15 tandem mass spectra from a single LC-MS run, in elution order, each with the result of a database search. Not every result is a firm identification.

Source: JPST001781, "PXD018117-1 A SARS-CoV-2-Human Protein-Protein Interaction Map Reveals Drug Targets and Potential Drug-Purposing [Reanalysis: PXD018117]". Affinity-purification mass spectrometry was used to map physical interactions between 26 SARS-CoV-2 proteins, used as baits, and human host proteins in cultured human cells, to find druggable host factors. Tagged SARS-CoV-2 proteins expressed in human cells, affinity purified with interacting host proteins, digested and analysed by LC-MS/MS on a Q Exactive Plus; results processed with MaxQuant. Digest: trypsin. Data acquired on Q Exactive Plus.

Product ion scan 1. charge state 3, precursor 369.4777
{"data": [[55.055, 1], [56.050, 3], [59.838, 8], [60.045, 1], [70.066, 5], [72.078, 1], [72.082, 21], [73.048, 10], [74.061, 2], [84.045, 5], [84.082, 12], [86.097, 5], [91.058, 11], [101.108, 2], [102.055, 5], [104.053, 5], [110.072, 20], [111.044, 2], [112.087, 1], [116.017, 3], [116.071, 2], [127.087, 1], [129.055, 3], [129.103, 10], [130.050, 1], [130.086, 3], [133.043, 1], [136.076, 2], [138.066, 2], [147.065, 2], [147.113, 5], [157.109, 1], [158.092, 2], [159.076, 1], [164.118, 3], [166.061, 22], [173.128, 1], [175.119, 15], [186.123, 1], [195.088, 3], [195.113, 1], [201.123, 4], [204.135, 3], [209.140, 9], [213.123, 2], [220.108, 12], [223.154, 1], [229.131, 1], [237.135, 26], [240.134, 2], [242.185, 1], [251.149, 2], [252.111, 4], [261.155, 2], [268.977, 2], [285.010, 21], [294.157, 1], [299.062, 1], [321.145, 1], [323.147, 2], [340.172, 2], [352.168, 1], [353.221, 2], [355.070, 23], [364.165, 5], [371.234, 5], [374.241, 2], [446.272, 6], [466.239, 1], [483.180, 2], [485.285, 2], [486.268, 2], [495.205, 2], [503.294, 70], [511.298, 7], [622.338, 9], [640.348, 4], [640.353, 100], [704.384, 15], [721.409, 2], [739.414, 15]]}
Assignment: NHAC[+57.0215]EMC[+57.0215]GK
Estimated probability: 0.90
PTMs: carbamidomethylation on C4 and carbamidomethylation on C7 | Calculated monoisotopic mass: 1105.4103 Da | Error: +0.9 ppm | Bonds covered: 7 of 8
Peak annotations: y1++ at 74.061, imm E-H2O at 84.045, imm K-NH3 at 84.082, imm K at 101.108, imm E at 102.055, imm M at 104.053, imm H at 110.072, y1-H2O+ at 129.103, y1-NH3+ at 130.086, imm C(cam) at 133.043, y1+ at 147.113, y2-H2O+ at 186.123, y2+ at 204.135, b2+ at 252.111, b3+ at 323.147, y3+ at 364.165, b4+ at 483.180, y4+ at 495.205

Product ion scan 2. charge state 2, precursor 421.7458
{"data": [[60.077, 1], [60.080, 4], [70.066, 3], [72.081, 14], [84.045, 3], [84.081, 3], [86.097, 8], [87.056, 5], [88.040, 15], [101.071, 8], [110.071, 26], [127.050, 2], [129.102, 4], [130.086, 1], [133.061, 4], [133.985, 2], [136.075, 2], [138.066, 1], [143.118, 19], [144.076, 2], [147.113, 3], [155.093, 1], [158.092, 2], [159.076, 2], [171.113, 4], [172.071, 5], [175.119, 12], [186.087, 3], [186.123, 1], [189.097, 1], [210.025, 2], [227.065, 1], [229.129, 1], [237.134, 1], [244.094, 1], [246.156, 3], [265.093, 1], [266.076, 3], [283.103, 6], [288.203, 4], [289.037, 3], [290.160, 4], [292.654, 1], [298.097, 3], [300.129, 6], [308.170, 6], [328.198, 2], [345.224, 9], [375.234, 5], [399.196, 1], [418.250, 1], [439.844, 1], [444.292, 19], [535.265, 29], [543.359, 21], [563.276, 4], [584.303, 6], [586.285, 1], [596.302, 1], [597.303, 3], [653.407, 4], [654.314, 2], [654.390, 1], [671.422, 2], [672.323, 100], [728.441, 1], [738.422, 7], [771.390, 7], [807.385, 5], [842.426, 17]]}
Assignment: NGQVVVAR
Estimated probability: 0.99
PTMs: none | Calculated monoisotopic mass: 841.4770 Da | Error: +0.1 ppm | Bonds covered: 7 of 7
Peak annotations: imm V at 72.081, imm Q-NH3 at 84.045, a1+ at 87.056, imm Q at 101.071, a2+ at 144.076, y1-NH3+ at 158.092, b2+ at 172.071, y1+ at 175.119, y2-NH3+ at 229.129, y2+ at 246.156, b3-NH3+ at 283.103, b3+ at 300.129, y3-NH3+ at 328.198, y3+ at 345.224, b4+ at 399.196, y4+ at 444.292, y5+ at 543.359, y6-NH3+ at 654.390, y6+ at 671.422, y7+ at 728.441

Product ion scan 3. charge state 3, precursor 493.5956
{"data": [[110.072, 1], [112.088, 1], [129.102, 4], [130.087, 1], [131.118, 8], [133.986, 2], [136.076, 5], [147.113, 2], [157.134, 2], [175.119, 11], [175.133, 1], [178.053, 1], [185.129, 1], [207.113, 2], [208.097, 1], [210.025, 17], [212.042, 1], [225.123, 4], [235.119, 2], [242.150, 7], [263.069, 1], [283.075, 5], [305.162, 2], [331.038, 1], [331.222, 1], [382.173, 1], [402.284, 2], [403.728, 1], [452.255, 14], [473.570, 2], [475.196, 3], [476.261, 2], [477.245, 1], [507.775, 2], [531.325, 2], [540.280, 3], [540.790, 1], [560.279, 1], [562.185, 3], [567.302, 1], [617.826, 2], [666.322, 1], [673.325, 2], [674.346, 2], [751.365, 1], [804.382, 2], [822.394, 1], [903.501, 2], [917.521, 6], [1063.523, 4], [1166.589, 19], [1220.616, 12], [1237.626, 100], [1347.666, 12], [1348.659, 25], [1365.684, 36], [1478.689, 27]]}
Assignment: IQASGYGRDEVKR
Estimated probability: 0.99
PTMs: none | Calculated monoisotopic mass: 1477.7637 Da | Error: +0.8 ppm | Bonds covered: 7 of 12
Peak annotations: imm R-NH3 at 112.088, imm Y at 136.076, y1+ at 175.119, b2-NH3+ at 225.123, b2+ at 242.150, y3+ at 402.284, y4+ at 531.325, y9++ at 540.280, y12-H2O++ at 674.346, y10+ at 1166.589, y11+ at 1237.626, y12-H2O+ at 1347.666, y12-NH3+ at 1348.659, y12+ at 1365.684

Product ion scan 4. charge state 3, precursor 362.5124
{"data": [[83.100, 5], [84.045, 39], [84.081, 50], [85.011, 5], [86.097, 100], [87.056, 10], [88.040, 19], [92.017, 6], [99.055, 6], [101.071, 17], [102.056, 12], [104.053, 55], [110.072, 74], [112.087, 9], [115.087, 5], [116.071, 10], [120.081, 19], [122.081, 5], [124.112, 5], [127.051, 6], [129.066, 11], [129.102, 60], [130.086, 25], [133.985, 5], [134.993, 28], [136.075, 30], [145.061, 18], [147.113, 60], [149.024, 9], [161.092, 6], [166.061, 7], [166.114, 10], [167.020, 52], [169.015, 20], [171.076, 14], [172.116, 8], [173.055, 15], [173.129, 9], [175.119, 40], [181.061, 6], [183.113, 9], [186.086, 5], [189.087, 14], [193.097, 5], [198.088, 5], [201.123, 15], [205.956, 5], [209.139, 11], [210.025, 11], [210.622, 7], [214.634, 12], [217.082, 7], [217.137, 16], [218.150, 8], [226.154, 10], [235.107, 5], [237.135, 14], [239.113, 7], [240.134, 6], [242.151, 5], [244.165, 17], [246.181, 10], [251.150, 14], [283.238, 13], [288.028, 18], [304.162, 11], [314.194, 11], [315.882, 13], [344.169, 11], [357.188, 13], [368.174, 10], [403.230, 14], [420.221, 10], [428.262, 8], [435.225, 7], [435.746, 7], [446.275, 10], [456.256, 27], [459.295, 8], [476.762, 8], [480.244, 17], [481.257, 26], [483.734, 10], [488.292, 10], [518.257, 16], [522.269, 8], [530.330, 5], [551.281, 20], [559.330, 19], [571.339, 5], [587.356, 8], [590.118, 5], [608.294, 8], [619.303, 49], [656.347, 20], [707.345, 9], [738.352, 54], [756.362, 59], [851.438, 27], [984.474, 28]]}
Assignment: TDLHTDVER
Estimated probability: 0.99
PTMs: none | Calculated monoisotopic mass: 1084.5149 Da | Error: +0.4 ppm | Bonds covered: 8 of 8
Peak annotations: imm E-H2O at 84.045, imm L/I at 86.097, imm D at 88.040, imm E at 102.056, imm H at 110.072, imm R-NH3 at 112.087, y1+ at 175.119, a2+ at 189.087, b2+ at 217.082, y2+ at 304.162, y3+ at 403.230, y7++ at 435.225, y8-H2O++ at 483.734, y4+ at 518.257, y5+ at 619.303, y6-H2O+ at 738.352, y6+ at 756.362, y7-H2O+ at 851.438, y8+ at 984.474

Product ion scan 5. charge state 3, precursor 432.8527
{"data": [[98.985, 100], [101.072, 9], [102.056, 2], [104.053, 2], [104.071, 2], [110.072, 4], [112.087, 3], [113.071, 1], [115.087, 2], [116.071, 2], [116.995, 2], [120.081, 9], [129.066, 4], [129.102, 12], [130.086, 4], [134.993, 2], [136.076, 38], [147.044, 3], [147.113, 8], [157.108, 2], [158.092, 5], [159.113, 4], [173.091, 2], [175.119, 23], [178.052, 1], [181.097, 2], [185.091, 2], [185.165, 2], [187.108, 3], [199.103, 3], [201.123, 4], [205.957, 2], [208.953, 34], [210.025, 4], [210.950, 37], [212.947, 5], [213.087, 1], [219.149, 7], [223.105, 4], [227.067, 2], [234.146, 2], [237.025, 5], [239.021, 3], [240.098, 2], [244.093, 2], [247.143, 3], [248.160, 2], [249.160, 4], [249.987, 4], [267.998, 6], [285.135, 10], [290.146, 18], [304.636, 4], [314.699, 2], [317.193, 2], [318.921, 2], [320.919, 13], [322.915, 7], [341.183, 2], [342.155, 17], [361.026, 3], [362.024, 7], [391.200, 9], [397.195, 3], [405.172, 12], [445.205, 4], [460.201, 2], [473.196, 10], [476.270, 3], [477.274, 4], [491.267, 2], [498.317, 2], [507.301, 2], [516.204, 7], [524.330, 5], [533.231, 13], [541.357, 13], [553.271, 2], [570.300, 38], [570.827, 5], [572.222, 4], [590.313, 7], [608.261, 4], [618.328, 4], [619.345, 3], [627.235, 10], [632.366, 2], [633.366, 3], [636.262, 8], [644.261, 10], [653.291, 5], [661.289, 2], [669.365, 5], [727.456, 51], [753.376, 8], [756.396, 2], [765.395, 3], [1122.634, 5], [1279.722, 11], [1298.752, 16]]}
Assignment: FHGMYQQDDR
Estimated probability: 0.99
PTMs: none | Calculated monoisotopic mass: 1295.5353 Da | Error: +0.7 ppm | Bonds covered: 8 of 9
Peak annotations: imm Q at 101.072, imm M at 104.053, imm H at 110.072, imm R-NH3 at 112.087, imm F at 120.081, imm Y at 136.076, y1-H2O+ at 157.108, y1-NH3+ at 158.092, y1+ at 175.119, b2+ at 285.135, y2+ at 290.146, b3+ at 342.155, y3+ at 405.172, a4+ at 445.205, b4+ at 473.196, y4-NH3+ at 516.204, y4+ at 533.231, a5+ at 608.261, b5+ at 636.262, y5-NH3+ at 644.261, y5+ at 661.289

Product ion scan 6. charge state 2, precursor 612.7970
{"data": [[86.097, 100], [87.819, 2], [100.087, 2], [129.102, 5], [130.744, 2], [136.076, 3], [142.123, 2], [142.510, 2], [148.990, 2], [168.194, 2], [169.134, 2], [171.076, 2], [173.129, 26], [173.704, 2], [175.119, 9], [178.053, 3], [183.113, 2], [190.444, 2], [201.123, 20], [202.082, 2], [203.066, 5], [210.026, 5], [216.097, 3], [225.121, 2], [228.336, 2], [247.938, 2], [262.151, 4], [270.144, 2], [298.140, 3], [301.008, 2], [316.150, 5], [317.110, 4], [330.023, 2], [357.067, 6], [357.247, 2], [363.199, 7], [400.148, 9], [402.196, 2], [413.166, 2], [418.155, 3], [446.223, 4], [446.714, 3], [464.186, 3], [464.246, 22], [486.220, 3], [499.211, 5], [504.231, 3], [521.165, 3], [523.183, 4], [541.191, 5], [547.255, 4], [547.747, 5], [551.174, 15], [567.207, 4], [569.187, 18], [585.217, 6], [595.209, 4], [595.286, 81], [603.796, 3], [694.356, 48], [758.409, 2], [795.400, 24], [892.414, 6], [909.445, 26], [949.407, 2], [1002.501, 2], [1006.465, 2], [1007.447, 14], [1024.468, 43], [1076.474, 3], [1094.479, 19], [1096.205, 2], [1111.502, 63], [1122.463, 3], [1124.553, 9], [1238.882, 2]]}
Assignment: ISDNTVMTTSR
Estimated probability: 0.99
PTMs: none | Calculated monoisotopic mass: 1223.5816 Da | Error: -1.8 ppm | Bonds covered: 10 of 10
Peak annotations: imm L/I at 86.097, a2+ at 173.129, y1+ at 175.119, b2-H2O+ at 183.113, b2+ at 201.123, internal SD at 203.066, internal NT at 216.097, y2+ at 262.151, b3-H2O+ at 298.140, b3+ at 316.150, internal SDN at 317.110, y3+ at 363.199, b4-NH3+ at 413.166, internal SDNT at 418.155, y8-H2O++ at 446.223, y8-NH3++ at 446.714, y4+ at 464.246, y9-NH3++ at 504.231, y10-H2O++ at 547.255, y10-NH3++ at 547.747, y5+ at 595.286, precursor-H2O++ at 603.796, y6+ at 694.356, y7+ at 795.400, y8-NH3+ at 892.414, y8+ at 909.445, y9-H2O+ at 1006.465, y9-NH3+ at 1007.447, y9+ at 1024.468, y10-NH3+ at 1094.479, y10+ at 1111.502

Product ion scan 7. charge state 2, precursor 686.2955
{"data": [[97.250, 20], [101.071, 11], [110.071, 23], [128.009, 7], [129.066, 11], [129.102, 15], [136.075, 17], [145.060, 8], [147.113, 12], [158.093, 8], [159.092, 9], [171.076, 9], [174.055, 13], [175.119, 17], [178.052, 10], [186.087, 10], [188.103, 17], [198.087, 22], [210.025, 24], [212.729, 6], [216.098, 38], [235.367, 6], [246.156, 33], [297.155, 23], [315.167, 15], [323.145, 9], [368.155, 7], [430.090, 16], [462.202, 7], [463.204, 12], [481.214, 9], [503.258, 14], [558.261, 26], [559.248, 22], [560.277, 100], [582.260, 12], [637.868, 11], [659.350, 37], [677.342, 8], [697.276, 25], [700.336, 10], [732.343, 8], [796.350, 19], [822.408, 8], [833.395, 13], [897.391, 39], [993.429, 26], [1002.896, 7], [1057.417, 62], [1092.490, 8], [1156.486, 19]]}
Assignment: NTVC[+57.0215]TVC[+57.0215]GM[+15.9949]WK
Estimated probability: 0.98
PTMs: carbamidomethylation on C4, carbamidomethylation on C7 and oxidation on M9 | Calculated monoisotopic mass: 1370.5781 Da | Error: -1.2 ppm | Bonds covered: 6 of 10
Peak annotations: y1-H2O+ at 129.102, y1+ at 147.113, imm W at 159.092, a2+ at 188.103, b2-H2O+ at 198.087, b2+ at 216.098, b3-H2O+ at 297.155, b3+ at 315.167, internal TVC[+57.0215]T at 462.202, y3-NH3+ at 463.204, y5+ at 697.276, y6-CH4SO+ at 732.343, y6+ at 796.350, y7-CH4SO+ at 833.395, y7+ at 897.391, y8-CH4SO+ at 993.429, y8+ at 1057.417, y9-CH4SO+ at 1092.490, y9+ at 1156.486

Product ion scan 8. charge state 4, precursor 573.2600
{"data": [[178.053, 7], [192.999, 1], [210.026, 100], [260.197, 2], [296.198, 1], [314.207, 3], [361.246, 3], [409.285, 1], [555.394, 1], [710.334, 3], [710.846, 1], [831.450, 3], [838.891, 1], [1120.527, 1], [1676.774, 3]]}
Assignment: VDLDGNPC[+57.0215]GELDEQHVEHAR
Estimated probability: 0.60
Peak annotations: y12++ at 710.334, y14++ at 838.891, y9+ at 1120.527, y14+ at 1676.774

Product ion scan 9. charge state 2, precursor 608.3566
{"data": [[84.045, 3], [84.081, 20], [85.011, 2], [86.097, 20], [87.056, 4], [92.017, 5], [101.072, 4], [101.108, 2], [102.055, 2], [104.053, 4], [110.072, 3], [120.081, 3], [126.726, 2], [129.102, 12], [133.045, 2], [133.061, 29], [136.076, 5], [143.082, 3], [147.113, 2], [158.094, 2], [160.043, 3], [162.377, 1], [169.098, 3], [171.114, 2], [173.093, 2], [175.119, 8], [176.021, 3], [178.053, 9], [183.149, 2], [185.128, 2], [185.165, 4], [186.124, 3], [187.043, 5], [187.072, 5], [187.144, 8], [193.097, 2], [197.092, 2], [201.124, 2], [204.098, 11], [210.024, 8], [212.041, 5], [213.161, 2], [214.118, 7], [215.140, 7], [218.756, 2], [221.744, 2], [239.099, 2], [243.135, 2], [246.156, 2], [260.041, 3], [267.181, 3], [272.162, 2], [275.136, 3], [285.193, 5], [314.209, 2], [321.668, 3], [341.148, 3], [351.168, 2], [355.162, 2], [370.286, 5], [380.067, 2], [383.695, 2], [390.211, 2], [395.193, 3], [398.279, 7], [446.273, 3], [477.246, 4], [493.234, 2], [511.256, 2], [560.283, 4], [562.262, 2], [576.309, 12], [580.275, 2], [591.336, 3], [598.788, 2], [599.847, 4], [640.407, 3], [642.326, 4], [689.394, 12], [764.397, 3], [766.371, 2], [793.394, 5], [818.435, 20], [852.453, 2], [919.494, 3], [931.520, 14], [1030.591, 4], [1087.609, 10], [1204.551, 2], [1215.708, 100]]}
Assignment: KGVIEIVSGASR
Estimated probability: 0.99
PTMs: none | Calculated monoisotopic mass: 1214.6983 Da | Error: +0.3 ppm | Bonds covered: 9 of 11
Peak annotations: imm E-H2O at 84.045, imm K-NH3 at 84.081, imm L/I at 86.097, a1+ at 101.108, imm E at 102.055, y1-NH3+ at 158.094, b2-NH3+ at 169.098, y1+ at 175.119, b2+ at 186.124, b3-H2O+ at 267.181, b3+ at 285.193, y4+ at 390.211, b4+ at 398.279, y5+ at 477.246, y6+ at 576.309, precursor-NH3++ at 599.847, b6+ at 640.407, y7+ at 689.394, y8+ at 818.435, y9+ at 931.520, y10+ at 1030.591, y11+ at 1087.609, precursor+ at 1215.708

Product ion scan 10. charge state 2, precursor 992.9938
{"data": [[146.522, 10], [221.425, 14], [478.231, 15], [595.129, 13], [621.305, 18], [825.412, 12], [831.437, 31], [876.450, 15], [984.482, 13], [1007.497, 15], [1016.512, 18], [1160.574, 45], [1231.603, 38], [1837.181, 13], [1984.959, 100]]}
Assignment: AYKDYLASGGQPITNC[+57.0215]VK
Estimated probability: 0.90
PTMs: carbamidomethylation on C16 | Calculated monoisotopic mass: 1983.9724 Da | Error: +0.3 ppm | Bonds covered: 6 of 17
Peak annotations: b4+ at 478.231, y5+ at 621.305, b7+ at 825.412, y7+ at 831.437, precursor-NH3++ at 984.482, y9+ at 1016.512, y11+ at 1160.574, y12+ at 1231.603

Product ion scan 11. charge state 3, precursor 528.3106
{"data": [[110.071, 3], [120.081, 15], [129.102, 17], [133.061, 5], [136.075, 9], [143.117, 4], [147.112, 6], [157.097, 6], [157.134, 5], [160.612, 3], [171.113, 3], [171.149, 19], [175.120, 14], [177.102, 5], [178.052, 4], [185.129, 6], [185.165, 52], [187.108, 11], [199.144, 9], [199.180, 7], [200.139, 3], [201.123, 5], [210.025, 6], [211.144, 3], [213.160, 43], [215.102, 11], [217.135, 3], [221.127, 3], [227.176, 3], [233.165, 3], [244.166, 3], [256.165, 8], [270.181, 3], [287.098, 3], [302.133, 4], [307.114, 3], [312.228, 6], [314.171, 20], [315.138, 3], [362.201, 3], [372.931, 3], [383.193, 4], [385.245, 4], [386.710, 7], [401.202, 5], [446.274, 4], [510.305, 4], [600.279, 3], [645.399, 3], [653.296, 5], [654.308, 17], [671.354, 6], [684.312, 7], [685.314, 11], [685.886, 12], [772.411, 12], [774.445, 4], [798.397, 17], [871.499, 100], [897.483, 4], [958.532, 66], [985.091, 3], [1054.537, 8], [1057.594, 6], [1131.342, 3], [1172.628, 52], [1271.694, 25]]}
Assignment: VLVVDVSPETQLKR
Estimated probability: 0.99
PTMs: none | Calculated monoisotopic mass: 1581.9090 Da | Error: +0.6 ppm | Bonds covered: 9 of 13
Peak annotations: internal VV-CO at 171.149, y1+ at 175.120, a2+ at 185.165, internal VS at 187.108, internal VV at 199.144, y3-NH3++ at 200.139, b2+ at 213.160, internal VD at 215.102, internal DVS at 302.133, b3+ at 312.228, internal VVD at 314.171, internal VDVS at 401.202, y5+ at 645.399, y12++ at 685.886, y6+ at 774.445, y7+ at 871.499, y8+ at 958.532, y9+ at 1057.594, y10+ at 1172.628, y11+ at 1271.694

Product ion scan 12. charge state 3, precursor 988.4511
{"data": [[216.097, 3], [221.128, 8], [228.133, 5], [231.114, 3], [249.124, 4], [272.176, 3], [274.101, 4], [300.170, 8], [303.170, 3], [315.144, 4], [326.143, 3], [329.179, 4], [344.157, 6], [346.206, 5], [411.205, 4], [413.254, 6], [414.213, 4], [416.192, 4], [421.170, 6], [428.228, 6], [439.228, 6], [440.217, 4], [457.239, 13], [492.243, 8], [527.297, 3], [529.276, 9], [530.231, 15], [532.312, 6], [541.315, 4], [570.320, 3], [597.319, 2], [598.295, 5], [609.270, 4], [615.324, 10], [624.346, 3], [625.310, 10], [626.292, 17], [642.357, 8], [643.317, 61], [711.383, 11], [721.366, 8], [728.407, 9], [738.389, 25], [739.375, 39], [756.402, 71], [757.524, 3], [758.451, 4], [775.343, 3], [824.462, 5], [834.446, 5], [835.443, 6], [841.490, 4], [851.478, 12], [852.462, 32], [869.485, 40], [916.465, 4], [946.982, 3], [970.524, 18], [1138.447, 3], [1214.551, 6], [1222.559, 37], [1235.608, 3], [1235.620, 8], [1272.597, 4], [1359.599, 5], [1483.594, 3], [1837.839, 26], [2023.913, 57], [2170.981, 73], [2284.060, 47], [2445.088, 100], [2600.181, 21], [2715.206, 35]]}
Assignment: FTDGVC[+57.0215]LFWNC[+57.0215]NVDRYPANSIVC[+57.0215]R
Estimated probability: 0.90
PTMs: carbamidomethylation on C6, carbamidomethylation on C11 and carbamidomethylation on C23 | Calculated monoisotopic mass: 2962.3313 Da | Error: +0.1 ppm | Bonds covered: 10 of 23
Peak annotations: a2+ at 221.128, b2-H2O+ at 231.114, b2+ at 249.124, internal TDG at 274.101, b4+ at 421.170, b7-H2O+ at 775.343, y8+ at 916.465, y19++ at 1222.559, y10+ at 1235.620, y15+ at 1837.839, y16+ at 2023.913, y17+ at 2170.981, y18+ at 2284.060, y21+ at 2600.181, y22+ at 2715.206

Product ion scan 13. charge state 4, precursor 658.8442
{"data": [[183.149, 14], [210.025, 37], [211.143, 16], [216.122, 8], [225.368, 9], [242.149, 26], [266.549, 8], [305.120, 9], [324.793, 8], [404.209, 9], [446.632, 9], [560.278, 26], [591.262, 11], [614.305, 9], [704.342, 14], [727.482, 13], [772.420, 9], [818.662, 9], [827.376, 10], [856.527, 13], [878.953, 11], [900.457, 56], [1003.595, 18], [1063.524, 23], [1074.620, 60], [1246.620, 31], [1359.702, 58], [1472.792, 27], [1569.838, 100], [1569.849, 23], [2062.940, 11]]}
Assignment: RVDWTIEYPIIGDELKINAAC[+57.0215]R
Estimated probability: 0.90
PTMs: carbamidomethylation on C21 | Calculated monoisotopic mass: 2631.3479 Da | Error: -0.1 ppm | Bonds covered: 7 of 21
Peak annotations: internal PI-CO at 183.149, internal PI at 211.143, y5+ at 591.262, y6+ at 704.342, b7+ at 900.457, b8+ at 1063.524, y11+ at 1246.620, y12+ at 1359.702, y13+ at 1472.792, y14+ at 1569.838

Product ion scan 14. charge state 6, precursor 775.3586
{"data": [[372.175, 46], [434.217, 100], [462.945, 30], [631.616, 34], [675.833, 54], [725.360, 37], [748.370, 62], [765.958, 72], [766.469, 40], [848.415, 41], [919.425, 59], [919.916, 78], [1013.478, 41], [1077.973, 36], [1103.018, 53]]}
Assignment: IEELFYSYATHSDKFTDGVC[+57.0215]LFWNC[+57.0215]NVDRYPANSIVC[+57.0215]R
Estimated probability: 0.60
Peak annotations: b3+ at 372.175, y3+ at 434.217, y11++ at 675.833, y12++ at 725.360, y6+ at 748.370, y15++ at 919.425

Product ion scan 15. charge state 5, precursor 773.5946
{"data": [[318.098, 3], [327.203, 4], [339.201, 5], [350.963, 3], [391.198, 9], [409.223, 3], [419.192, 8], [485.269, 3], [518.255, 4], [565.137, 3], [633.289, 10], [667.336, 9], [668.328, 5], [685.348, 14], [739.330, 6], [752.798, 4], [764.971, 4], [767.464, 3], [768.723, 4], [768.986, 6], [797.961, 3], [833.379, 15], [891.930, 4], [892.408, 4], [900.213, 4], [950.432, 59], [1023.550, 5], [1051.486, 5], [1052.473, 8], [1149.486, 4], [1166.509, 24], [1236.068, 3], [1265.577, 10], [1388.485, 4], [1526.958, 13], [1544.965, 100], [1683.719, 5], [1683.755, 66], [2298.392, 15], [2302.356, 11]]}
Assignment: EAVGTNLPLQLGFSTGVNLVAVPTGYVDTPNNTDFSR
Estimated probability: 0.90
PTMs: none | Calculated monoisotopic mass: 3862.9377 Da | Error: -0.3 ppm | Bonds covered: 10 of 36
Peak annotations: internal VNL at 327.203, internal PLQ at 339.201, y3+ at 409.223, internal PTGY at 419.192, y11++ at 633.289, b7-H2O+ at 667.336, b7-NH3+ at 668.328, b7+ at 685.348, y6+ at 739.330, y15-H2O++ at 833.379, y16++ at 891.930, y8+ at 950.432, b10+ at 1023.550, y9+ at 1051.486, y10-NH3+ at 1149.486, y10+ at 1166.509, y11+ at 1265.577, y15+ at 1683.755